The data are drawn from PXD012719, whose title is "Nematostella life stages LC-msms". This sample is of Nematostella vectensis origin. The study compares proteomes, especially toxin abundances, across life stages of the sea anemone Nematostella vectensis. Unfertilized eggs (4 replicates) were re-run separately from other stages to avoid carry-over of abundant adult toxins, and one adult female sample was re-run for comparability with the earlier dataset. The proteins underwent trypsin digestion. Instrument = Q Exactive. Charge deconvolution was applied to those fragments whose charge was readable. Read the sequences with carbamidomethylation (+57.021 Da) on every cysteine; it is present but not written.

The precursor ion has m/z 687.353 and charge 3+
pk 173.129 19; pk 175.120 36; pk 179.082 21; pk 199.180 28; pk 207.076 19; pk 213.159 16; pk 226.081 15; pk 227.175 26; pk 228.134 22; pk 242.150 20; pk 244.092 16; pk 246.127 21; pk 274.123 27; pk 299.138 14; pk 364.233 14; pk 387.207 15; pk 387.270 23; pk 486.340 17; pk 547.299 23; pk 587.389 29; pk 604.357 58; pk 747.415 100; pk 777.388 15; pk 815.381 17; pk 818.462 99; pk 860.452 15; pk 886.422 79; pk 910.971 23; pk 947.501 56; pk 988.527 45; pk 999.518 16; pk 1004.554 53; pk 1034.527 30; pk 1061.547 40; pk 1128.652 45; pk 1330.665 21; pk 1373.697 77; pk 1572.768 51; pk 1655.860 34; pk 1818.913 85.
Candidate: LIHFSGCALNEACTVVIR, almost certain
Molecular formula: C89H146N26O26S2 | Calculated mass: 2059.0343 Da | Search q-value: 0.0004 | Observed mass: 2059.037 Da
Assignments: 175.12: y1; 199.18: a2; 213.16: internal VI; 226.08: internal NE-H2O; 227.18: b2; 228.13: internal LN; 244.09: internal NE; 364.23: b3; 387.27: y3; 486.34: y4; 587.39: y5; 747.42: y6; 815.38: b7; 818.46: y7; 886.42: b8; 947.50: y8; 999.52: b9; 1061.55: y9